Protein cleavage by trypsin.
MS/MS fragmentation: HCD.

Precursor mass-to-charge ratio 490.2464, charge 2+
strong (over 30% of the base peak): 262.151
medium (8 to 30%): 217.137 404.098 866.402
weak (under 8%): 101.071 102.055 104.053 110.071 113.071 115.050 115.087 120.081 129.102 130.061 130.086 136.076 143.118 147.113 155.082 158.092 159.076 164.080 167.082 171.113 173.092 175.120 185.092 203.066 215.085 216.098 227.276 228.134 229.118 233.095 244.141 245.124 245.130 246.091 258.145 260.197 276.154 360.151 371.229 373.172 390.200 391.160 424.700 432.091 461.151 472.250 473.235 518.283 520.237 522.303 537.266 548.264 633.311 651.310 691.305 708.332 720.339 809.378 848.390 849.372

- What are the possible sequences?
  IGTGNFNEK (0.99)

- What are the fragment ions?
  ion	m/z
y8	866.40
y1	147.11
y1-H2O	129.10
y8-H2O^2	424.70
y8-H2O	848.39
b2	171.11
y4	537.27
y6	708.33
y3	390.20
y1-NH3	130.09
y7	809.38
immonium E	102.06
a2	143.12
y5	651.31
immonium F	120.08
y2-H2O	258.15
int. GTG	216.10
y8-NH3	849.37
y3-NH3	373.17
y2	276.15
y4-NH3	520.24
int. FNE	391.16
y6-NH3	691.31

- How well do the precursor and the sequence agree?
  The deviation from the calculated m/z of 490.2458 is +1.2 ppm.

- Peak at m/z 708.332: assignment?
  m/z 708.332, ion y6, the last 6 residues (GNFNEK), charge 1+.